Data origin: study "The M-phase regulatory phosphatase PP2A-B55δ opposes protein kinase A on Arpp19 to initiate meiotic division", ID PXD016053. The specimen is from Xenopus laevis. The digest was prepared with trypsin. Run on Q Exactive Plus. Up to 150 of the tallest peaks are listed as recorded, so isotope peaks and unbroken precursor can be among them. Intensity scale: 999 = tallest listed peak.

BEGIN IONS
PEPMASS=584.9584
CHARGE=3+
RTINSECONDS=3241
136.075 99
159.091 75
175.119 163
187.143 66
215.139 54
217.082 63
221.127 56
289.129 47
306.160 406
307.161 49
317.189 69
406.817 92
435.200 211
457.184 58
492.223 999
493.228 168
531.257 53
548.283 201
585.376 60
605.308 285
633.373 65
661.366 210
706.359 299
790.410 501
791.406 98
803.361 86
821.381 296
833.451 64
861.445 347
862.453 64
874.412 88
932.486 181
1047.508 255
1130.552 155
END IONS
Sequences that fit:
1) YRDLIEAADTIGEMR 99%
Share of listed intensity explained: 91% | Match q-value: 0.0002 | Species: Xenopus laevis | Order not shown by the fragments: Y1-D3, G12-E13
Peak assignments:
175.119: y1
306.160: y2
492.223: y4
605.308: y5
706.359: y6
821.381: y7
435.200: b3
548.283: b4
661.366: b5
790.410: b6
861.445: b7
932.486: b8
1047.508: b9
874.412: y8-H2O
531.257: b4-NH3
1130.552: b10-H2O
633.373: a5
833.451: a7
187.143: internal TI-CO
215.139: internal TI
217.082: internal DT
136.075: immonium Y
307.161: y2 M+1
493.228: y4 M+1
791.406: b6 M+1
862.453: b7 M+1